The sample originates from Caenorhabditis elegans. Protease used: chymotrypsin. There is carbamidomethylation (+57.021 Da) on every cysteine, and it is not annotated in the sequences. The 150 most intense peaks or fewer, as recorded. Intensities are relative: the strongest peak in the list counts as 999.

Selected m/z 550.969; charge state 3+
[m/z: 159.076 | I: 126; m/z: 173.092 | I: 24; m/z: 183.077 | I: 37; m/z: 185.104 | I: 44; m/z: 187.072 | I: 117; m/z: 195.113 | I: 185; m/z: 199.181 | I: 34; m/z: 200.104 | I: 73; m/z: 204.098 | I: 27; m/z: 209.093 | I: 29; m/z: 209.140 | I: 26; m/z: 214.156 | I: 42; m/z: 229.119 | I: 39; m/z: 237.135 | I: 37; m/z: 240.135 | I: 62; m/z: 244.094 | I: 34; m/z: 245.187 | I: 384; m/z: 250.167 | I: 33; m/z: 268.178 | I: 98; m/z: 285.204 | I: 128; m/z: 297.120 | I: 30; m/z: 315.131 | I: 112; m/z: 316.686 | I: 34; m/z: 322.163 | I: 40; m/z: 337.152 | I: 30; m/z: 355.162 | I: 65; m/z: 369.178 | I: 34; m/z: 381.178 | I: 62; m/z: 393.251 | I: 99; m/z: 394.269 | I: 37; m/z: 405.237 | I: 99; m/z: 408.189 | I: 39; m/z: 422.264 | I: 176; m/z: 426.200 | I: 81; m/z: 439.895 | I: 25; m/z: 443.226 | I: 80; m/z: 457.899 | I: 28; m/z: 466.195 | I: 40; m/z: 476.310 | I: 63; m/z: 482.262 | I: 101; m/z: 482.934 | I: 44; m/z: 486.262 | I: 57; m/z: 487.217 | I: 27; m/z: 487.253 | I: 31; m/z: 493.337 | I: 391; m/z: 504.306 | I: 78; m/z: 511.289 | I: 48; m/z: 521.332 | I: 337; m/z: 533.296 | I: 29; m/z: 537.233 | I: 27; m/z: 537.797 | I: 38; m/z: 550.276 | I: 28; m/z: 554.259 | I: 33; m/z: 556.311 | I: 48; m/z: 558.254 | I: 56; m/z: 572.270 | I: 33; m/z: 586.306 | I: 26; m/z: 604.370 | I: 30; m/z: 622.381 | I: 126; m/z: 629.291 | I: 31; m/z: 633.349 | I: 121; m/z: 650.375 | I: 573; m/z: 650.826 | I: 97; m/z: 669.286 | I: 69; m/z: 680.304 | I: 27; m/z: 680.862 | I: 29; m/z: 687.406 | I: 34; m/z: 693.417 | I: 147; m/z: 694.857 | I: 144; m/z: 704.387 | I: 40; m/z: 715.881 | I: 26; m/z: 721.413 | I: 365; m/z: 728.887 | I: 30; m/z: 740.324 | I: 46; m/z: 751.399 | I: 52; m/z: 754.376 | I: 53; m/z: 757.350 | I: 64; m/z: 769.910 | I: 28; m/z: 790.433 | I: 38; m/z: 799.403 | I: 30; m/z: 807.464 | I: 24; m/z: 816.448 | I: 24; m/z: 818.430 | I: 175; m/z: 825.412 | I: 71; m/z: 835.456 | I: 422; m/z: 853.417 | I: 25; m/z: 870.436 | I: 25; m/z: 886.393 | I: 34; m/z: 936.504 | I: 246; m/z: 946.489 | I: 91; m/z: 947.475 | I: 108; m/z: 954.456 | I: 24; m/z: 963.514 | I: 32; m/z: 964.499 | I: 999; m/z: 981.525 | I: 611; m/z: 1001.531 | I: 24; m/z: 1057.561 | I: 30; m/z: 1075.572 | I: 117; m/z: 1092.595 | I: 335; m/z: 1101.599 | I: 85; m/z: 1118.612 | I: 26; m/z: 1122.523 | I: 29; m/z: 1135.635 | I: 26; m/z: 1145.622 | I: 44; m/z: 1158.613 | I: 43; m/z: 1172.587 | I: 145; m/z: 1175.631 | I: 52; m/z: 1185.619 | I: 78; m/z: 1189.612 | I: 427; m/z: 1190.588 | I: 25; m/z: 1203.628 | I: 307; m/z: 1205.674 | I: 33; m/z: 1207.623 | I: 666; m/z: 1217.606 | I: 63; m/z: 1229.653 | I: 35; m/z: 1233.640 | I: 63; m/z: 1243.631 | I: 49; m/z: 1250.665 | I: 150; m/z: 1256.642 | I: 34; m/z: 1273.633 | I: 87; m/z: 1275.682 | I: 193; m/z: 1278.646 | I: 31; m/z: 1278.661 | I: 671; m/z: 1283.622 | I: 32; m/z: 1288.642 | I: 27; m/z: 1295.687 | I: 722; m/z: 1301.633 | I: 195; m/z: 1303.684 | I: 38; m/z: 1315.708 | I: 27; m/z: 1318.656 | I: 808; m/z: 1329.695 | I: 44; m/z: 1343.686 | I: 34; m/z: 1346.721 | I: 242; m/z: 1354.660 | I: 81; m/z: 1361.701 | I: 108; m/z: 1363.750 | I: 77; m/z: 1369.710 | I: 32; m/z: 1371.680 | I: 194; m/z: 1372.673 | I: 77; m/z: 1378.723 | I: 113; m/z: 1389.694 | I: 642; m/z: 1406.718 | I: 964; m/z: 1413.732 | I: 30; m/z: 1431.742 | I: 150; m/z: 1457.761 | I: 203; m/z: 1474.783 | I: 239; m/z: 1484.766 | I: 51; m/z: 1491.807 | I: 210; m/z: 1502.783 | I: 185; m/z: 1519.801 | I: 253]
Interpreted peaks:
ion	m/z
int(DA-CO)	159.08
int(DA)	187.07
int(AQ)	200.10
int(HV-CO)	209.14
int(VE)	229.12
int(HV)	237.14
int(NE)	244.09
y(2)+	245.19
b(2)-NH3+	268.18
b(2)+	285.20
int(EAN-H2O)	297.12
int(EAN)	315.13
b(5)-H2O++	316.69
a(3)+	394.27
b(3)-NH3+	405.24
b(3)+	422.26
int(ANEK)	443.23
int(NEKD)	487.22
a(4)+	493.34
b(4)-NH3+	504.31
b(4)+	521.33
b(9)-H2O++	537.80
a(5)+	622.38
b(5)-NH3+	633.35
b(5)+	650.38
y(6)+	687.41
a(6)+	693.42
b(12)-H2O++	694.86
b(6)-NH3+	704.39
b(6)+	721.41
b(13)-H2O++	751.40
a(7)+	807.46
y(7)+	816.45
b(7)-NH3+	818.43
b(7)+	835.46
a(8)+	936.50
b(8)-H2O+	946.49
b(8)-NH3+	947.48
b(8)+	964.50
y(9)+	1001.53
b(9)-NH3+	1075.57
b(9)+	1092.60
b(10)-H2O+	1189.61
b(10)-NH3+	1190.59
b(10)+	1207.62
a(11)+	1250.67
b(11)+	1278.66
a(12)+	1378.72
b(12)-NH3+	1389.69
b(12)+	1406.72
a(13)+	1491.81
b(13)-NH3+	1502.78
b(13)+	1519.80
Best hit: KRHVEANEKDAQLL
P(correct): 99%
PTMs: none; Elemental formula: C70H119N23O23; Calculated mass: 1649.8849 Da; Explained intensity: 58%; Backbone bonds with an ion: 12 of 13; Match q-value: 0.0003; Protein: Glucose-6-phosphate isomerase (gpi-1, Q7K707); Protein positions: 48-61; Neutral mass: 1649.885 Da; Residues the ladder does not order: K1-R2